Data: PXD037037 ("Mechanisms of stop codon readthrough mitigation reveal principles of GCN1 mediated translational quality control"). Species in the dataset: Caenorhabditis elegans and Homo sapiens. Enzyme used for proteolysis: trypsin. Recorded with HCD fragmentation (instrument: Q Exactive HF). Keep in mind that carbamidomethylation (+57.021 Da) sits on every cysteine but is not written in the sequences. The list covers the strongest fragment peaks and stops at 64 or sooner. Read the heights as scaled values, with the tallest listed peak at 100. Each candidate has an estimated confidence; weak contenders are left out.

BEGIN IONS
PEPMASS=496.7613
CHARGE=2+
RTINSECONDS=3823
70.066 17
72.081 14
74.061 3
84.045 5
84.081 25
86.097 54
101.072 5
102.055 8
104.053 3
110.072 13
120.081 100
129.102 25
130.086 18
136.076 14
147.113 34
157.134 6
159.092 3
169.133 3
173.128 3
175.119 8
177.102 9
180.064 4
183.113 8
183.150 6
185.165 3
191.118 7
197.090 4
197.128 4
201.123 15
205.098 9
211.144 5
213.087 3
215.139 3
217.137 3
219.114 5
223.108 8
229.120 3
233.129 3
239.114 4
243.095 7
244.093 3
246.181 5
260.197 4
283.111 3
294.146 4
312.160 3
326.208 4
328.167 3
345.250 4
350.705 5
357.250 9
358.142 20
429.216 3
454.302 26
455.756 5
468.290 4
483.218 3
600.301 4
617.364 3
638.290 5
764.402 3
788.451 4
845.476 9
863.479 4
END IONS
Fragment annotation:
mz,ion
147.113,y1 +K
260.197,y2 +L
357.250,y3 +P
454.302,y4 +P
617.364,y5 +Y
764.402,y6 +M(ox)
863.479,y7 +V
229.120,b2 +EV
129.102,y1-H2O
130.086,y1-NH3
358.142,b3-H2O
102.055,a1
201.123,a2
183.150,int PL-CO
211.144,int PL
70.066,P immonium
72.081,V immonium
84.045,E-H2O immonium
84.081,K-NH3 immonium
86.097,L/I immonium
104.053,M immonium
136.076,Y immonium
Interpretation: EVM(ox)YPPLK - 0.99
PTMs: oxidation on M3
Formula: C46H73N9O13S
Calculated monoisotopic mass: 991.5049 Da
Bonds covered: 7 of 7
Organism: Caenorhabditis elegans